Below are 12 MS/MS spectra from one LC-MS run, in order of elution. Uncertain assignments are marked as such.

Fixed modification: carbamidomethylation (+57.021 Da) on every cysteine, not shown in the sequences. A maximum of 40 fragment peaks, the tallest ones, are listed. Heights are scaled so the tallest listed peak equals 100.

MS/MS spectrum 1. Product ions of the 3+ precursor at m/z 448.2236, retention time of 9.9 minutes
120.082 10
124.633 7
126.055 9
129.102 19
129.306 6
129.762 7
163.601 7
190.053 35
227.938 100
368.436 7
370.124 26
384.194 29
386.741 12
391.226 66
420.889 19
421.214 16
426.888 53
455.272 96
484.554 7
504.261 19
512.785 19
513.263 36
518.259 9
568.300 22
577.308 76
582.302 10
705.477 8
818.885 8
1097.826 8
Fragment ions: 386.741 y6^2, 455.272 y7^2, 512.785 y8^2, 577.308 y9^2, 190.053 b1, 129.102 y1-H2O, 568.300 y9-H2O^2, 370.124 b3-CH4SO, 426.888 prec-CH4SO^3
First choice: (ac)-M(ox)EDHREALRK
Estimated confidence: 0.80
Measured neutral mass: 1341.649 Da

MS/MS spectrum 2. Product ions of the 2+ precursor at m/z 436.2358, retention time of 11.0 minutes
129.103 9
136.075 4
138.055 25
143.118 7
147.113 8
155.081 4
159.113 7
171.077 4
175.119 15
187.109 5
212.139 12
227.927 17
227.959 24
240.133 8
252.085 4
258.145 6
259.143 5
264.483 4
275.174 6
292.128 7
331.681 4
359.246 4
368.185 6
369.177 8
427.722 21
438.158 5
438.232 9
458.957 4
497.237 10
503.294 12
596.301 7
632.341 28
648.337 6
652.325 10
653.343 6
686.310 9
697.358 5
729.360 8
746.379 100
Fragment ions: 175.119 y1, 359.246 y3, 503.294 y5, 632.341 y6, 240.133 b2, 369.177 b3, 697.358 b7, 212.139 a2, 427.722 prec-NH3^2, 258.145 int. GSL
First choice: (pyro)-QKEGSLAR
Estimated confidence: 0.45
Measured neutral mass: 870.457 Da

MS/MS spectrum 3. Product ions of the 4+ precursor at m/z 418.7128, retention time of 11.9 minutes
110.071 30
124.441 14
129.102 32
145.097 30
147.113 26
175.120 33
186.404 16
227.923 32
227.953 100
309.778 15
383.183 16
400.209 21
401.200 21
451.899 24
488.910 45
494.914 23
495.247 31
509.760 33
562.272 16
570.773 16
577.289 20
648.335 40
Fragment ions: nothing assigned
First choice: none found
Measured neutral mass: 1670.822 Da

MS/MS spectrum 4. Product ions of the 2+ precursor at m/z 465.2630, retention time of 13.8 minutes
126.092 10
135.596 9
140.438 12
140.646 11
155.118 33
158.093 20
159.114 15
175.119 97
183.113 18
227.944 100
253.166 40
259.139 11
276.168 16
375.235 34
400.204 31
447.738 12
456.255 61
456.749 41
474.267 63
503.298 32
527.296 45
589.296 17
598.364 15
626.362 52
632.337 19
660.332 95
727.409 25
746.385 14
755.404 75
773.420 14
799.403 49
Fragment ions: 175.119 y1, 474.267 y4, 589.296 y5, 660.332 y6, 456.255 b4, 527.296 b5, 626.362 b6, 755.404 b7, 158.093 y1-NH3, 799.403 y7-NH3, 400.204 y7-NH3^2, 253.166 b2-NH3, 598.364 a6, 727.409 a7, 456.749 prec-NH3^2
First choice: LRADAVER
Estimated confidence: 0.98
Cleavages seen: 6 of 7; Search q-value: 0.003; Measured neutral mass: 928.511 Da

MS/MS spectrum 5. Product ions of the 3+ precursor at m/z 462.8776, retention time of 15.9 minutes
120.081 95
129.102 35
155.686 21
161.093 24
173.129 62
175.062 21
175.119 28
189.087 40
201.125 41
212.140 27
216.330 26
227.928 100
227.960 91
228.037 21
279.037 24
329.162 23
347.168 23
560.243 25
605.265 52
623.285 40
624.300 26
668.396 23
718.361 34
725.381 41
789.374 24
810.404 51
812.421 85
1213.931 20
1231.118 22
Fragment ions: nothing assigned
First choice: unknown
Measured neutral mass: 1385.611 Da

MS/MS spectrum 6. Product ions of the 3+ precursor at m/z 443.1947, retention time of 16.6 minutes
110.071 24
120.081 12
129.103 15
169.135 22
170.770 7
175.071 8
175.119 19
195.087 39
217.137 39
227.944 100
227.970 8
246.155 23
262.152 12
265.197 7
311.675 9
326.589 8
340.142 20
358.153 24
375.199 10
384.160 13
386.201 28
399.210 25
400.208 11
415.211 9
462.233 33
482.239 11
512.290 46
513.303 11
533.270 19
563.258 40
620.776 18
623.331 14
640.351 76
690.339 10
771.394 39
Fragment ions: 175.119 y1, 246.155 y2, 375.199 y3, 462.233 y4, 533.270 y5, 563.258 y9^2, 620.776 y10^2, 175.071 a2, 120.081 imm F
First choice: SDCREFASEAR
Estimated confidence: 0.98
Cleavages seen: 7 of 10; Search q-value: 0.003; Protein match: Heat shock protein 75 kDa, mitochondrial (TRAP1, A0A0P6J364); Residues: 342-352; Measured neutral mass: 1326.562 Da

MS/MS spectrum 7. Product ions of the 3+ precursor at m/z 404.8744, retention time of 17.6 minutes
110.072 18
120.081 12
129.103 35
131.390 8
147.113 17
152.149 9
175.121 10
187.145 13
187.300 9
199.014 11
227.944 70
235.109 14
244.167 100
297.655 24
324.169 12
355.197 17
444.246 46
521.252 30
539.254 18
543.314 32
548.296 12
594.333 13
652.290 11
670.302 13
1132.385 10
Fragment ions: nothing assigned
First choice: no reliable match
Measured neutral mass: 1211.601 Da

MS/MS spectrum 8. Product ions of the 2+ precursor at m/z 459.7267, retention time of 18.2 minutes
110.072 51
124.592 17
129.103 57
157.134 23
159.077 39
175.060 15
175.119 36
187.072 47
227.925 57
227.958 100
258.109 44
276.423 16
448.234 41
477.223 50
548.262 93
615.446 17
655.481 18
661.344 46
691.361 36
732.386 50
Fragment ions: 175.119 y1, 477.223 y4, 548.262 y5, 661.344 y6, 732.386 y7, 187.072 b2, 258.109 b3, 159.077 a2
First choice: DAALACAAR
Estimated confidence: 0.95
Cleavages seen: 5 of 8; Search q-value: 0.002; Measured neutral mass: 917.439 Da

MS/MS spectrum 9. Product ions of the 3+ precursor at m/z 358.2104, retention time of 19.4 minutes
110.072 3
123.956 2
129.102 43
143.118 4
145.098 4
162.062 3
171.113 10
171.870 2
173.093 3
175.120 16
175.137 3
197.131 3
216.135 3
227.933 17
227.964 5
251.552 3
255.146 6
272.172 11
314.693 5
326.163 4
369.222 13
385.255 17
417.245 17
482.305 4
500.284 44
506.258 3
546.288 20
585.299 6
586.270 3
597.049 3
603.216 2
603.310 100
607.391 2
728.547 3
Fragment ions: nothing assigned
First choice: unknown
Measured neutral mass: 1071.609 Da

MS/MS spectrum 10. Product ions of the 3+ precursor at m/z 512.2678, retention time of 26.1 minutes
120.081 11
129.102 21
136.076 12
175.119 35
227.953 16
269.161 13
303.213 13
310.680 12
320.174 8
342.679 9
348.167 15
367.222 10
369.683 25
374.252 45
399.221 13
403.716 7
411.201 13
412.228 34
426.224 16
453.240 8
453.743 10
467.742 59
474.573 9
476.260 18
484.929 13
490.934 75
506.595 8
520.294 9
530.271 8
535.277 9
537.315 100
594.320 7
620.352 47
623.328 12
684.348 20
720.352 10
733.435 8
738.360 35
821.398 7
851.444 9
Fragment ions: nothing assigned
First choice: none found
Measured neutral mass: 1533.782 Da

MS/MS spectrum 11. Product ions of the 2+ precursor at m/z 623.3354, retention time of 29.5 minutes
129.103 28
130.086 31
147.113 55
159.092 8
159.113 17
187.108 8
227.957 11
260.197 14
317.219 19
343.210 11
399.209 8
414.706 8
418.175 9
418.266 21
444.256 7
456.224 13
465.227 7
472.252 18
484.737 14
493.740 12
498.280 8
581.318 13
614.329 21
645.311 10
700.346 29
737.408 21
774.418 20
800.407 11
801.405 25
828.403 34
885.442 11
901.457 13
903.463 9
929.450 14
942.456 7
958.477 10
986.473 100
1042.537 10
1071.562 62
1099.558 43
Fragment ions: 147.113 y1, 260.197 y2, 774.418 y7, 187.108 b2, 472.252 b4, 986.473 b9, 493.740 b9^2, 1099.558 b10, 129.103 y1-H2O, 130.086 y1-NH3, 1042.537 y9-NH3, 484.737 b9-H2O^2, 159.113 a2, 444.256 a4, 958.477 a9, 1071.562 a10, 614.329 prec-H2O^2, 418.175 int. ACVS
First choice: VSERPACVSLK
Estimated confidence: 0.70
Measured neutral mass: 1244.656 Da

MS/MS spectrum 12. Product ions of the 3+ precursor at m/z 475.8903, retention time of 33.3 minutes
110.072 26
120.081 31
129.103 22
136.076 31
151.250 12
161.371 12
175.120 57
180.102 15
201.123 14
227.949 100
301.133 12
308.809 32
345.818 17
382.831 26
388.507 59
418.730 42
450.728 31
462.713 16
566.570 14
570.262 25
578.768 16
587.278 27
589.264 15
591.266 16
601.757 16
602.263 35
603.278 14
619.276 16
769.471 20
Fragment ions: nothing assigned
First choice: unknown
Measured neutral mass: 1424.649 Da

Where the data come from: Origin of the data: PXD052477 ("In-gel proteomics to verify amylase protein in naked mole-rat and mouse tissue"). The study covers Mus musculus and Heterocephalus glaber. Experimental condition: extract: in-gel tryptic digest. Cleavage enzyme: trypsin. Spectra were acquired by HCD fragmentation; the instrument was Orbitrap Exploris 480.